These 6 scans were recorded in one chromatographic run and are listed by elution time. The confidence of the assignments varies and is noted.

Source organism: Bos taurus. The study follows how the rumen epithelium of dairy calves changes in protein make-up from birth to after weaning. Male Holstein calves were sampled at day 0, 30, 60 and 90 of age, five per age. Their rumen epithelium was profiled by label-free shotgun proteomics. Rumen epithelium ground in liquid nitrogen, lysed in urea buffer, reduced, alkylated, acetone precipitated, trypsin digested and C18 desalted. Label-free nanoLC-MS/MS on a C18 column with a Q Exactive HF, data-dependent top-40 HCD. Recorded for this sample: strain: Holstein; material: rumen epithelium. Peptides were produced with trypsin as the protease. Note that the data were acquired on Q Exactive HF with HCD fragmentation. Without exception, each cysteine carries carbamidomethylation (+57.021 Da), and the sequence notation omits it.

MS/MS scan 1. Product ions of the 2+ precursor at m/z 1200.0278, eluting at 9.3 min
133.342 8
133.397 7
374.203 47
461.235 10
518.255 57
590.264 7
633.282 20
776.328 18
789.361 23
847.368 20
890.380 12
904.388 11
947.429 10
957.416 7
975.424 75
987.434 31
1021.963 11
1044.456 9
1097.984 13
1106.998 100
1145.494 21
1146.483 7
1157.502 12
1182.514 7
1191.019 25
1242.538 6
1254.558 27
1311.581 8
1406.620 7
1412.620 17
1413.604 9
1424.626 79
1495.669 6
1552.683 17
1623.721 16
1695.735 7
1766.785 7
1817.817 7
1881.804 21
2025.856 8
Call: GEP(ox)GPQGHAGAP(ox)GPP(ox)GPP(ox)GSDGSP(ox)GGK
Chance of being right: 70%
Neutral mass: 2398.041 Da
Peaks accounted for: y4 (374.20), y5 (461.24), y6 (518.26), y7 (633.28), y10 (890.38), y11 (987.43), y12 (1044.46), y13 (1157.50), y14 (1254.56), y15 (1311.58), y16 (1424.63), y17 (1495.67), y18 (1552.68), y19 (1623.72), y21 (1817.82), y23²⁺ (1021.96), y25²⁺ (1107.00), b8 (776.33), b9 (847.37), b10 (904.39), b11 (975.42), b13 (1145.49), b14 (1242.54), b16 (1412.62), b20 (1766.79), b21 (1881.80), b23 (2025.86), y16-H2O (1406.62), y25-H2O²⁺ (1097.98), b11-H2O (957.42), a11 (947.43), prec-H2O²⁺ (1191.02), int P(ox)GPQGH (590.26)

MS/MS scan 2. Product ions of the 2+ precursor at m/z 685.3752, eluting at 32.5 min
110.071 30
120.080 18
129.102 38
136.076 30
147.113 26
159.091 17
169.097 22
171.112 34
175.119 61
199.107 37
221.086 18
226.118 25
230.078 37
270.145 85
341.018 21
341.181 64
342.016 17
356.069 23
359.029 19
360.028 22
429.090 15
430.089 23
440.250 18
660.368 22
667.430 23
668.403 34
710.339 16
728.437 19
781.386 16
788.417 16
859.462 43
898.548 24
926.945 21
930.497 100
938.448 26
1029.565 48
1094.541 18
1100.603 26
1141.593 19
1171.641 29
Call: (+26)-TAAAVAAQSGILDR
Chance of being right: 85%
Modifications: an acetaldehyde adduct on the N-terminus; Calculated mass: 1368.7361 Da; Neutral mass: 1368.736 Da; Residues the ladder does not order: T1-A2, S9-D13
Peaks accounted for: y1 (175.12), y6 (660.37), y7 (788.42), y8 (859.46), y9 (930.50), y10 (1029.57), y11 (1100.60), y12 (1171.64), b2 (199.11), b3 (270.15), b4 (341.18), b5 (440.25), a2 (171.11)

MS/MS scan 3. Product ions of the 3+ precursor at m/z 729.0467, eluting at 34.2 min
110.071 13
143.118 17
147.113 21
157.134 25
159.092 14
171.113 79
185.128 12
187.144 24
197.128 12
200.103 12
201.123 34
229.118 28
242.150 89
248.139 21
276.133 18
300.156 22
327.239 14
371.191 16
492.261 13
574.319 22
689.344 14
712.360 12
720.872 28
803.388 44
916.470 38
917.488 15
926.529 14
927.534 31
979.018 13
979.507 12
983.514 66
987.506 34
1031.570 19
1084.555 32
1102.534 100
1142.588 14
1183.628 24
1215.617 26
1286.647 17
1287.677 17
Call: no reliable match
Neutral mass: 2184.118 Da

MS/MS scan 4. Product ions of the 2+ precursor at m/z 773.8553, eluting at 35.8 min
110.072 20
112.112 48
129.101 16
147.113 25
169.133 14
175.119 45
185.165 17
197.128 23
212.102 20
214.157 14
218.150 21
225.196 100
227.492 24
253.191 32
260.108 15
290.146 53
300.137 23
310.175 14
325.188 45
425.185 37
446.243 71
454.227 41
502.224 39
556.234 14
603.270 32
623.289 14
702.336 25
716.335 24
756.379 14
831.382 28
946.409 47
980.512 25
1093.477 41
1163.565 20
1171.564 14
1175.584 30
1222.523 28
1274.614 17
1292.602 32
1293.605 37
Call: (+26)-LGQEFDEVTPDDR
Chance of being right: 90%
Modifications: an acetaldehyde adduct on the N-terminus; Calculated mass: 1545.6947 Da; Neutral mass: 1545.696 Da; Residues the ladder does not order: L1-G2, P10-D11
Peaks accounted for: y1 (175.12), y2 (290.15), y4 (502.22), y5 (603.27), y6 (702.34), y7 (831.38), y8 (946.41), y9 (1093.48), y10 (1222.52), b2 (197.13), b3 (325.19), b4 (454.23), a1 (112.11), a2 (169.13)

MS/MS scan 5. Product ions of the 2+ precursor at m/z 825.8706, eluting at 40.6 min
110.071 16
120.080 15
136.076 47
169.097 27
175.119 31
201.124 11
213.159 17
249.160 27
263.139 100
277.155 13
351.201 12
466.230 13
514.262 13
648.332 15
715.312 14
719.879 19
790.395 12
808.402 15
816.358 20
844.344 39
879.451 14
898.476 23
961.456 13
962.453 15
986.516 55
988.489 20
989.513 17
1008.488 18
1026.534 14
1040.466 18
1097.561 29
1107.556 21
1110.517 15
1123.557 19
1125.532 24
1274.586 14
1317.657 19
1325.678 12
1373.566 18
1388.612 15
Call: SPTEYHEPVYANPF
Chance of being right: 70%
Neutral mass: 1649.727 Da
Peaks accounted for: y2 (263.14), b6 (715.31), b7 (844.34), b9 (1040.47), b11 (1274.59), b12 (1388.61), a7 (816.36), H immonium (110.07), F immonium (120.08), Y immonium (136.08)

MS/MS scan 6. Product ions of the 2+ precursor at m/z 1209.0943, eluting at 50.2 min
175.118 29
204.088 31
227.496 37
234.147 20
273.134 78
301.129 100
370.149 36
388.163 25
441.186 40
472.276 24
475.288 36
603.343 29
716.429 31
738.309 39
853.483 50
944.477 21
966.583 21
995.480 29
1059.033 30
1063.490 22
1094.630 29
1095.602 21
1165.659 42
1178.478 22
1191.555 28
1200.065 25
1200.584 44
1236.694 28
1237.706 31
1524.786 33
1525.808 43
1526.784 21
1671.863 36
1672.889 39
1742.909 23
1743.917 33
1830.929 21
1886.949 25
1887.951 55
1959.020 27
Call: NWSAAGSAFCQAAQLHLQLQSK at M+1
Chance of being right: 99%
Modifications: only the fixed ones; Molecular formula: C105H162N32O32S; Calculated mass: 2415.1754 Da; Neutral mass: 2416.174 Da (M+1 peak); Residues the ladder does not order: N1-W2, G6-S7, C10-Q11, L19-Q20, S21-K22
Peaks accounted for: y2 (234.15), y4 (475.29), y5 (603.34), y6 (716.43), y7 (853.48), y8 (966.58), y9 (1094.63), y10 (1165.66), y11 (1236.69), y13 (1524.79), y14 (1671.86), y15 (1742.91), y17 (1886.95), b2 (301.13), b3 (388.16), b3-H2O (370.15), b4-H2O (441.19), a2 (273.13), prec-NH3²⁺ (1200.07), y11+i (1237.71), y15+i (1743.92), y17+i (1887.95)